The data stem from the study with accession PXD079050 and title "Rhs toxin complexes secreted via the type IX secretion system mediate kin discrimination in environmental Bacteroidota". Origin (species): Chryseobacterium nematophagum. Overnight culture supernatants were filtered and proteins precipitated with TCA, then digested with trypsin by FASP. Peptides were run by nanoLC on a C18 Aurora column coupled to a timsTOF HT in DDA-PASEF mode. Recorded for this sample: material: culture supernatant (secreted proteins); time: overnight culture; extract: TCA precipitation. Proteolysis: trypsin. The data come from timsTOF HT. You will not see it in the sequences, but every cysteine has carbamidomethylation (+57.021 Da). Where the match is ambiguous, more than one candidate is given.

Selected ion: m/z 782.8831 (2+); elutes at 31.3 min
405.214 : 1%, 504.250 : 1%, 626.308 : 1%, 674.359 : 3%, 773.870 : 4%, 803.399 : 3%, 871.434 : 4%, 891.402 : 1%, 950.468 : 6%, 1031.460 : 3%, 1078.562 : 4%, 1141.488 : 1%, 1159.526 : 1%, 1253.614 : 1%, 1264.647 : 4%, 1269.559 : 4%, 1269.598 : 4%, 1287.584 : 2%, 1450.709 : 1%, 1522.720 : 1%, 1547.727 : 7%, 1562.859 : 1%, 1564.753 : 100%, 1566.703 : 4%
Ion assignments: 504.250 -> y5, 674.359 -> y7, 803.399 -> y8, 950.468 -> y9, 1078.562 -> y10, 1264.647 -> y11, 1450.709 -> y13, 891.402 -> b7, 773.870 -> parent-H2O 2+, 1564.753 -> parent
First choice: NGEWKFEAVGSGQR (99%)
Mods: none
Elemental formula: C68H101N21O22
Calculated monoisotopic mass: 1563.7430 Da
Backbone bonds with an ion: 7 of 13
Precursor neutral mass: 1563.752 Da
Residues whose order the peaks leave open: G2-E3, A8-V9, G10-R14